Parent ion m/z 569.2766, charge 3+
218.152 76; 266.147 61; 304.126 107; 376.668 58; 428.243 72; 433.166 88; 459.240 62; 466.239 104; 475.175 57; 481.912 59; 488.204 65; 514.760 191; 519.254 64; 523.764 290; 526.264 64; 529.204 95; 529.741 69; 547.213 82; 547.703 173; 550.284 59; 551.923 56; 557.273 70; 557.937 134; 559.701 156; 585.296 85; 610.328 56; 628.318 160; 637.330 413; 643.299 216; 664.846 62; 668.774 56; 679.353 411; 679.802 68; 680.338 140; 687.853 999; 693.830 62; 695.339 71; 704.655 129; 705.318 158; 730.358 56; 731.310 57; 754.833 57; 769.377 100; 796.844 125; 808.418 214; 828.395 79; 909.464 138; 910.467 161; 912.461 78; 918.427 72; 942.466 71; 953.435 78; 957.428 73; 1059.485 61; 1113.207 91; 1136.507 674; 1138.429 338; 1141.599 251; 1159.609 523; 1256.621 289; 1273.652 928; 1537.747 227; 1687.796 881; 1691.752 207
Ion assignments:
218.152 → y2
808.418 → y7
909.464 → y8
523.764 → y9 2+
1159.609 → y10
1273.652 → y11
637.330 → y11 2+
687.853 → y12 2+
1537.747 → y13
769.377 → y13 2+
433.166 → b4
547.213 → b5
514.760 → y9-H2O 2+
1141.599 → y10-H2O
1256.621 → y11-NH3
628.318 → y11-H2O 2+
529.204 → b5-H2O
304.126 → a3
466.239 → int TNIH
Proposed peptide: (pyro)-EGYTNIHTQAYEVAK
Confidence: 0.75
Next best: n/a
Measured neutral mass: 1704.808 Da

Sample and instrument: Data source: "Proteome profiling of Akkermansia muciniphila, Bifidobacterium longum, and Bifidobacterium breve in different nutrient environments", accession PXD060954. The sample comes from Akkermansia muciniphila ATCC BAA-835. The sample: strain: ATCC BAA-835; treatment: monoculture; medium: BHI base medium; material: cell pellet; time: 24 h. The peptides come from proteins digested with trypsin. The instrument used was timsTOF Pro.